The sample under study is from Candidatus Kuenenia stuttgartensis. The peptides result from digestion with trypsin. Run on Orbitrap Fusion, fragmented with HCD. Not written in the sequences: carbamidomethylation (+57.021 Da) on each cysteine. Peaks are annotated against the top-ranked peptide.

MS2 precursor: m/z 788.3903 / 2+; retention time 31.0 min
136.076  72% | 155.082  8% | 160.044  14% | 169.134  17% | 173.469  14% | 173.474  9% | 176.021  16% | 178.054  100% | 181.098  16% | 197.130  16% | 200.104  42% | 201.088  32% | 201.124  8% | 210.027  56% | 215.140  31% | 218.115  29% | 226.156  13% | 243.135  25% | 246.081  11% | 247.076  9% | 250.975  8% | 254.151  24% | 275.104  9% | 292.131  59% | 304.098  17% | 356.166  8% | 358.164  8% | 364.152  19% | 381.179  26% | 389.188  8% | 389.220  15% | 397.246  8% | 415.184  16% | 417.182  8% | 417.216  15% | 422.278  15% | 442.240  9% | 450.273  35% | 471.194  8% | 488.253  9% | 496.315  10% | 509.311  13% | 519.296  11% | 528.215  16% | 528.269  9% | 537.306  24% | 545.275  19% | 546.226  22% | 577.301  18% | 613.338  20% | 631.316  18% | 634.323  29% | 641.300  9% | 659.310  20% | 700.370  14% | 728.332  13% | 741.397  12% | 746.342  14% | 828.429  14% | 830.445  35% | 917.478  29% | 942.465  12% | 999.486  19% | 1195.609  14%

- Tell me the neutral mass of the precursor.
  The expression (m/z − 1.00728) × 2 evaluates to 1574.766 Da.

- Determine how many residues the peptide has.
  Its length is 15 residues.

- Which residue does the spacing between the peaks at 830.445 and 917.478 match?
  They sit 87.033 apart, and that matches serine (S) (residue mass 87.032).

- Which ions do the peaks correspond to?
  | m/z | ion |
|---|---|
| 218.115 | y2 |
| 381.179 | y3 |
| 577.301 | y5 |
| 634.323 | y6 |
| 830.445 | y8 |
| 917.478 | y9 |
| 243.135 | b2 |
| 546.226 | b5 |
| 659.310 | b6 |
| 746.342 | b7 |
| 942.465 | b9 |
| 999.486 | b10 |
| 1195.609 | b12 |
| 200.104 | y2-H2O |
| 201.088 | y2-NH3 |
| 364.152 | y3-NH3 |
| 356.166 | b3-H2O |
| 471.194 | b4-H2O |
| 528.215 | b5-H2O |
| 641.300 | b6-H2O |
| 728.332 | b7-H2O |
| 215.140 | a2 |
| 631.316 | a6 |
| 254.151 | PVG internal |
| 304.098 | MDG internal |
| 397.246 | ISPV internal |
| 417.182 | IMDG internal |
| 417.216 | GPVY internal |
| 450.273 | PVGPV internal |
| 488.253 | PVYQ internal |
| 613.338 | PVGPVY internal |
| 136.076 | imm. Y |

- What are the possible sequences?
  {"EIMDGISPVGPVYQA": "confident"}

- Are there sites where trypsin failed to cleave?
  There are none.

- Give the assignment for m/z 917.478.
  The m/z 917.478 peak is y9, meaning the last 9 residues (SPVGPVYQA), charge 1+.

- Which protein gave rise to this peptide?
  Glutamate-1-semialdehyde 2,1-aminomutase (hemL, Q1Q3G1, Kuenenia stuttgartiensis), residues 310 to 324.